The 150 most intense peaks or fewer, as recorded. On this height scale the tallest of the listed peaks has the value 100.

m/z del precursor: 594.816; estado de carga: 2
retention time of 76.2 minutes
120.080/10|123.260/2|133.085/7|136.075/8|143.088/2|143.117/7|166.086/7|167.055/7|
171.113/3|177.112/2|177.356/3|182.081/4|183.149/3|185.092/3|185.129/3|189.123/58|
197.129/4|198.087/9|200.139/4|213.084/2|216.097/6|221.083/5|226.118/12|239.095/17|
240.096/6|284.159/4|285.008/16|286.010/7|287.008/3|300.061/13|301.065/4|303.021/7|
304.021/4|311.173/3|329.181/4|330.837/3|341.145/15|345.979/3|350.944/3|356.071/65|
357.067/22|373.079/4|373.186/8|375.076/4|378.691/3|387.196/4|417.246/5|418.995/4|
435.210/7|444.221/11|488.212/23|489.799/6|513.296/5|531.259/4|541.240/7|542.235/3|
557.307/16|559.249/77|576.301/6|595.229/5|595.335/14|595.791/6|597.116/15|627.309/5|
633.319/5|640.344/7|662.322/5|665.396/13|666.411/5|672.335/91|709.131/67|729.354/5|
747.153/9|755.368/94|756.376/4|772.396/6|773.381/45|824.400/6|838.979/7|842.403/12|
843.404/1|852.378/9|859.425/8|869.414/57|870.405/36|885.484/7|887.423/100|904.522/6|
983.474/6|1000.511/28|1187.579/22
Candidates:
  DPQFALTNIAV 0.98
Chemical formula: C54H85N13O17
Matched intensity: 58%
Backbone bonds with an ion: 8 of 10
Protein: HLA class II histocompatibility antigen, DQ alpha 1 chain (HLA-DQA1, P01909)
Residues: 80-90
Precursor neutral mass: 1187.617 Da
Order not shown by the fragments: D1-P2, A10-V11
Peak labels:
ion	m/z
imm(F)	120.080
y2-18	171.113
a2	185.092
internal AL	185.129
y2	189.123
internal TN-18	198.087
b2	213.084
internal TN	216.097
internal PQ	226.118
internal LTN-18	311.173
internal LTN	329.181
b3	341.145
internal PQF	373.186
internal PQFA	444.221
b4	488.212
b5-18	541.240
internal PQFAL	557.307
b5	559.249
b6	672.335
b7-18	755.368
b7-18 M+1	756.376
b7	773.381
a8	859.425
b8-18	869.414
b8-17	870.405
b8	887.423
b9-17	983.474
b9	1000.511

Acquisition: Derived from Homo sapiens. Conditions of this sample: strain: C1R.B*07:02; material: B-lymphoblastoid cells; genotype: transfected with HLA-B*07:02; treatment: uninfected; extract: HLA class I peptides immunopurified with W6/32 antibody; fraction: pool 7. These peptides were analyzed without prior protease digestion. The mass spectrometer used for acquisition was Q Exactive.